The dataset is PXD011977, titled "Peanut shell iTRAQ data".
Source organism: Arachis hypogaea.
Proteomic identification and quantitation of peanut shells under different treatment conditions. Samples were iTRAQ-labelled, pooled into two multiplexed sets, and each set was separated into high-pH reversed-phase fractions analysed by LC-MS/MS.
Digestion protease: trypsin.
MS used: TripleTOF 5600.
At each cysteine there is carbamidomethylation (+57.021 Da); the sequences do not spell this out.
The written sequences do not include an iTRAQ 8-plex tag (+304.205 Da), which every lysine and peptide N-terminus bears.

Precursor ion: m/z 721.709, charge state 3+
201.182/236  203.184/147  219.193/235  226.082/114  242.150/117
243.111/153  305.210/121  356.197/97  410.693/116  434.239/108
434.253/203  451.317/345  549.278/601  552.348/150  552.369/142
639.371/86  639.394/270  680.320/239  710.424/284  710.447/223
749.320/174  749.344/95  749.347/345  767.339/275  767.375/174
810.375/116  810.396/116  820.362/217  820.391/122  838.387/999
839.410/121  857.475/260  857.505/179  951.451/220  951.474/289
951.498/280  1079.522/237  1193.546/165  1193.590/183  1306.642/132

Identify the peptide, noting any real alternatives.
1. EDMSALQNLFASTK - 99%

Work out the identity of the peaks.
242.150: int LQ, 305.210: intact tag, 434.253: b1, 451.317: y1, 549.278: b2, 552.369: y2, 639.394: y3, 680.320: b3, 710.424: y4, 749.344: b4-H2O, 810.396: a5, 820.391: b5-H2O, 838.387: b5, 857.505: y5, 951.474: b6, 1079.522: b7, 1193.590: b8, 1306.642: b9

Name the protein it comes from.
WIT1/2 N-terminal helical bundle domain-containing protein (Ahy_A03g016214, A0A445E2K3), residues 324 to 337 (other genes whose proteins hold it: 1).